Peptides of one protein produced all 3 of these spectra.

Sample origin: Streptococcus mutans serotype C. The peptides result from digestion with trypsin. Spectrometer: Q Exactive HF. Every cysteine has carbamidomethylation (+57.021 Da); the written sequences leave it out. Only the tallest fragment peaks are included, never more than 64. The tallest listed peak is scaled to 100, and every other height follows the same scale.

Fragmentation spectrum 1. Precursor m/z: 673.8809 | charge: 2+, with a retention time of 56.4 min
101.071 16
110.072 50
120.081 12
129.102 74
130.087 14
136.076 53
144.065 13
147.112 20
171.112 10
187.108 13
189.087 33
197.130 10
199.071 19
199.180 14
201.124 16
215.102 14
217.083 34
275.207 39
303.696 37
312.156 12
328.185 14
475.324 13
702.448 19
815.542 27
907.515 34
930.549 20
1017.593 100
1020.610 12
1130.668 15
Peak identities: y1-H2O = 129.102 | y1-NH3 = 130.087 | y1 = 147.112 | a2 = 189.087 | b2-H2O = 199.071 | internal LS = 201.124 | b2 = 217.083 | y2 = 275.207 | b3-H2O = 312.156 | y4 = 475.324 | y6 = 702.448 | y7 = 815.542 | y8 = 930.549 | y9 = 1017.593 | y10 = 1130.668
Proposed sequence: DTLSDINLSIKK
Chance of being right: 0.99

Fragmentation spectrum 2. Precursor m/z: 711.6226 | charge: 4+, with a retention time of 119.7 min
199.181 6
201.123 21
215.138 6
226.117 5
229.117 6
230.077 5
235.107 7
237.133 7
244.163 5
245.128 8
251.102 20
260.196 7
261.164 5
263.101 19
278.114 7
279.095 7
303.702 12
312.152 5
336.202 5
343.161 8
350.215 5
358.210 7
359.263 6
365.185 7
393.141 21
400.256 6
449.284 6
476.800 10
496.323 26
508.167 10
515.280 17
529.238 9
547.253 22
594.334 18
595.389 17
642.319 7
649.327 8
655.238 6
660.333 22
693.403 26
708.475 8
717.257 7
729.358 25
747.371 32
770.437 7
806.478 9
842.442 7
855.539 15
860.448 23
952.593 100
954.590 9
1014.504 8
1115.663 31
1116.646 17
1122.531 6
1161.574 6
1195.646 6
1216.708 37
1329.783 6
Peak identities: b2 = 201.123 | internal TL = 215.138 | internal DL = 229.117 | internal ND = 230.077 | internal FD-CO = 235.107 | internal VH = 237.133 | internal PF = 245.128 | internal DY-CO = 251.102 | y2 = 260.196 | internal FD = 263.101 | internal YN = 278.114 | internal DY = 279.095 | internal VHV = 336.202 | internal NDL = 343.161 | internal IVH = 350.215 | internal PFI = 358.210 | y3 = 359.263 | b7-H2O^2+ = 365.185 | internal DYN = 393.141 | b4 = 400.256 | internal IVHV = 449.284 | y8^2+ = 476.800 | y4 = 496.323 | internal DYND = 508.167 | b5 = 515.280 | internal PFIVH = 594.334 | y5 = 595.389 | internal PFIVHV = 693.403 | y6 = 708.475 | b7-H2O = 729.358 | b7 = 747.371 | b8-H2O = 842.442 | y7 = 855.539 | b8 = 860.448 | y8 = 952.593 | y9 = 1115.663 | b10 = 1122.531 | y10 = 1216.708 | y11 = 1329.783
Proposed sequence: SIKADMTLFDYNDLTYPFIVHVIK
Chance of being right: 0.99

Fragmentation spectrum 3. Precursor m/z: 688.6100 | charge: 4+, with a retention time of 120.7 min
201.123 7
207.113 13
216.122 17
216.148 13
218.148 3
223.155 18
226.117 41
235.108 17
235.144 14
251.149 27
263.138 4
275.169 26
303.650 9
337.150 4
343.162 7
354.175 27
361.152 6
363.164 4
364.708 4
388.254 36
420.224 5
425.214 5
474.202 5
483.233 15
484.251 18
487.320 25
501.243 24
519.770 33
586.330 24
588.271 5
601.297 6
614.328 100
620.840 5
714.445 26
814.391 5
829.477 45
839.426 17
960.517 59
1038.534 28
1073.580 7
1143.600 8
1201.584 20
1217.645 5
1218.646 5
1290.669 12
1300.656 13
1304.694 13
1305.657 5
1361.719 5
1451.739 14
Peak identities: y2-NH3 = 201.123 | internal AY-CO = 207.113 | y2 = 218.148 | a2 = 223.155 | internal PQ = 226.117 | internal AY = 235.108 | internal YV-CO = 235.144 | b2 = 251.149 | internal YV = 263.138 | y3 = 275.169 | internal PQQ = 354.175 | internal QAY = 363.164 | y4 = 388.254 | b7^2+ = 420.224 | internal PQQA = 425.214 | internal IMDN = 474.202 | b4-H2O = 483.233 | b8^2+ = 484.251 | y5 = 487.320 | b4 = 501.243 | b9^2+ = 519.770 | a5 = 586.330 | internal PQQAY = 588.271 | b10^2+ = 601.297 | b5 = 614.328 | y7 = 714.445 | y8 = 829.477 | b7 = 839.426 | y9 = 960.517 | b9 = 1038.534 | y10 = 1073.580 | y11-NH3 = 1143.600 | b10 = 1201.584 | y12 = 1217.645 | y12 13C = 1218.646 | b11 = 1300.656 | y13 = 1304.694 | y14 = 1451.739
Proposed sequence: HISYLPQQAYVFSGSIMDNLVLGAK
Chance of being right: 0.99

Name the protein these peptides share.
Peptide cleavage/export ABC transporter (IGS65_006450, A0AAX1K0V4).

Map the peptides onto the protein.
SIKADMTLFDYNDLTYPFIVHVIK (111-134), DTLSDINLSIKK (542-553), HISYLPQQAYVFSGSIMDNLVLGAK (603-627).

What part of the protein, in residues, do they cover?
Coverage by residue: 61 of 760 (8%).